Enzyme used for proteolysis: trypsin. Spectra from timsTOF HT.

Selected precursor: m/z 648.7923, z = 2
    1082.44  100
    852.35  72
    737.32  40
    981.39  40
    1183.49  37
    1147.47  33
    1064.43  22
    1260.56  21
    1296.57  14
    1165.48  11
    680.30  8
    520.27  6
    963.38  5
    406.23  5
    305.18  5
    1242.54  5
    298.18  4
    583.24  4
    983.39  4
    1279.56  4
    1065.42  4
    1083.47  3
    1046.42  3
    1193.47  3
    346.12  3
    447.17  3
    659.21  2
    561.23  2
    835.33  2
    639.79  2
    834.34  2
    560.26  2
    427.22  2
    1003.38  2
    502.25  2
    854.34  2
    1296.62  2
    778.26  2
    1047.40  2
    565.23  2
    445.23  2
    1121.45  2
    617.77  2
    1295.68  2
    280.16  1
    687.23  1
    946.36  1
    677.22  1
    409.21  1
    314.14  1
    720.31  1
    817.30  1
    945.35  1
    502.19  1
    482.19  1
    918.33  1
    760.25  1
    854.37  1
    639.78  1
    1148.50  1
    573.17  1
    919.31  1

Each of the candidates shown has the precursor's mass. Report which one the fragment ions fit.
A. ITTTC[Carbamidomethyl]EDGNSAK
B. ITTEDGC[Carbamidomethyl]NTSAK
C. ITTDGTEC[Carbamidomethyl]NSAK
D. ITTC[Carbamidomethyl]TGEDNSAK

B, sequence ITTEDGC[Carbamidomethyl]NTSAK.

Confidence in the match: 0.99
Annotated peaks:
b(3)-H2O 298.18
y(3) 305.18
int TED 346.12
y(4) 406.23
b(4)-H2O 427.22
b(4) 445.23
int TTED 447.17
y(9)-H2O(2+) 482.19
y(5) 520.27
b(5) 560.26
y(11)-H2O(2+) 583.24
prec-H2O(2+) 639.79
y(6) 680.30
y(7)-NH3 720.31
y(7) 737.32
y(8)-H2O 834.34
y(8)-NH3 835.33
y(8) 852.35
y(9)-H2O 963.38
y(9) 981.39
y(10)-H2O 1064.43
y(10)-NH3 1065.42
y(10) 1082.44
y(11)-H2O 1165.48
y(11) 1183.49
prec 1296.57